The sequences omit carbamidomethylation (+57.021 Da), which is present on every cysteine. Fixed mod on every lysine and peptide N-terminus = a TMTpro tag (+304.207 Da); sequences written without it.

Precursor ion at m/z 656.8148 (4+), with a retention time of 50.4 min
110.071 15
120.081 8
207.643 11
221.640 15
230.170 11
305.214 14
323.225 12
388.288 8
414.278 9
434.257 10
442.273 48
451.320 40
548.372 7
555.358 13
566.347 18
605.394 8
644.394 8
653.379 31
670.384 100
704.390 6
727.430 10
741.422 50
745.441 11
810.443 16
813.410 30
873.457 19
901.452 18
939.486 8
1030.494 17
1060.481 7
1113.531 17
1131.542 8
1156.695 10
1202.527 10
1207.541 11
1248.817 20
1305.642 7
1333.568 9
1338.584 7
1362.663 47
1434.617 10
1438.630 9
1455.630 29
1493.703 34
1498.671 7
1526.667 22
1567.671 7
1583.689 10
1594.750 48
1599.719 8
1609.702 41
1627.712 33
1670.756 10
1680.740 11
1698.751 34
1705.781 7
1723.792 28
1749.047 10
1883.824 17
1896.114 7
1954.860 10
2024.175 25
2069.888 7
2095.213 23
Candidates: no peptide assigned

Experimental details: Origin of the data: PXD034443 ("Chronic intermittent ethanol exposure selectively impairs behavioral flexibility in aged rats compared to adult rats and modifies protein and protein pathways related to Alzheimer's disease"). In terms of species, the sample is from Rattus norvegicus. Sample details: material: hippocampus; time: young adult (8 weeks old at start); tmt mix: ethanol gavage and water gavage rats; fraction: 20. Cleaved with trypsin. Spectra were acquired on Q Exactive HF.